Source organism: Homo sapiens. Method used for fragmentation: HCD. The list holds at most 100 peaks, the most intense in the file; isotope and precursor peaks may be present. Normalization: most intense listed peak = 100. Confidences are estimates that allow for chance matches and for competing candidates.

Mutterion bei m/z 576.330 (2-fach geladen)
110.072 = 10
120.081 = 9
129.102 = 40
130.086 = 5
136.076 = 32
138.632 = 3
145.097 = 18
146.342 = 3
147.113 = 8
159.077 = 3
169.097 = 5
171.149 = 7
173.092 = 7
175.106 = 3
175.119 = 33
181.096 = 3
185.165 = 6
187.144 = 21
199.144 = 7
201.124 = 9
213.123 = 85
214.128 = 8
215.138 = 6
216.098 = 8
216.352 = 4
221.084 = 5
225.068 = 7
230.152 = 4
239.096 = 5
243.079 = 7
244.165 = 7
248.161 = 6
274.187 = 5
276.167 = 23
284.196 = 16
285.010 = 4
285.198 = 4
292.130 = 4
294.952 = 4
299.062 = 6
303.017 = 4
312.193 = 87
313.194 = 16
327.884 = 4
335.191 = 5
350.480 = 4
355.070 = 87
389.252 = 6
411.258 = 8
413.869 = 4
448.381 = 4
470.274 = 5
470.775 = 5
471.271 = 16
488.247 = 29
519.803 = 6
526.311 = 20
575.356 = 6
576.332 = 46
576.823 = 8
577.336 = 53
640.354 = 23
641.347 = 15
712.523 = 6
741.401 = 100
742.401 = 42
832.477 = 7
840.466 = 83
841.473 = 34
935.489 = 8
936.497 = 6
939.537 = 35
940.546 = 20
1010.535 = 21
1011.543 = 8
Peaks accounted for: 175.12 -> y(1) +R, 276.17 -> y(2) +T, 389.25 -> y(3) +I, 526.31 -> y(4) +H, 640.35 -> y(5) +N, 741.40 -> y(6) +T, 840.47 -> y(7) +V, 939.54 -> y(8) +V, 470.27 -> y(8)++, 519.80 -> y(9)++ +V, 213.12 -> b(2) +(ac)-AV, 312.19 -> b(3) +V, 411.26 -> b(4) +V, 284.20 -> a(3), 576.33 -> prec++, 171.15 -> internal VV-CO, 187.14 -> internal IT-CO, 199.14 -> internal VV, 201.12 -> internal VT, 215.14 -> internal IT, 216.10 -> internal TN, 110.07 -> imm. H, 214.13 -> b(2) 13C, 285.20 -> a(3) 13C, 313.19 -> b(3) 13C, 470.78 -> y(8)++ 13C, 742.40 -> y(6) 13C, 841.47 -> y(7) 13C, 940.55 -> y(8) 13C
Match: (ac)-AVVVTNHITR [99%]
Bond coverage: 9 of 9
Measured neutral mass: 1150.645 Da
Stretches of unproven order: none